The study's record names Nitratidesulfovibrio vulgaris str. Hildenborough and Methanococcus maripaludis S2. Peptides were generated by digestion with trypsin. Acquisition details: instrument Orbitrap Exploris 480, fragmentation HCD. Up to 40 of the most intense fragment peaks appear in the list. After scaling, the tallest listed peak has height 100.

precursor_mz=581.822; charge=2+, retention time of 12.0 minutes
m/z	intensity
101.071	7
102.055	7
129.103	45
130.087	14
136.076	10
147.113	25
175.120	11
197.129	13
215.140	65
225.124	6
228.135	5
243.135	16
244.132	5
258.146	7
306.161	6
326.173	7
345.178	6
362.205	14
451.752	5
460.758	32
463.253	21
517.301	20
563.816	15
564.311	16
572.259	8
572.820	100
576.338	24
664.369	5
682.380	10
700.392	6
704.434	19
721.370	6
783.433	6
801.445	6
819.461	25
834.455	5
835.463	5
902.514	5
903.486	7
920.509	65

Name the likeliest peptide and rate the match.
ELTDKLTSQK, confident, 99%

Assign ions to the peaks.
572.820 = prec-H2O^2, 920.509 = y8, 215.140 = a2, 129.103 = y1-H2O, 460.758 = y8^2, 819.461 = y7, 147.113 = y1, 576.338 = y5, 463.253 = y4, 517.301 = y9^2, 704.434 = y6, 243.135 = b2, 362.205 = y3, 130.087 = y1-NH3, 682.380 = b6-H2O, 258.146 = y2-NH3, 102.055 = a1, 326.173 = b3-H2O, 101.071 = immonium Q, 903.486 = y8-NH3, 225.124 = b2-H2O, 783.433 = b7-H2O, 700.392 = b6, 345.178 = y3-NH3, 801.445 = b7, 451.752 = y8-H2O^2, 244.132 = int DK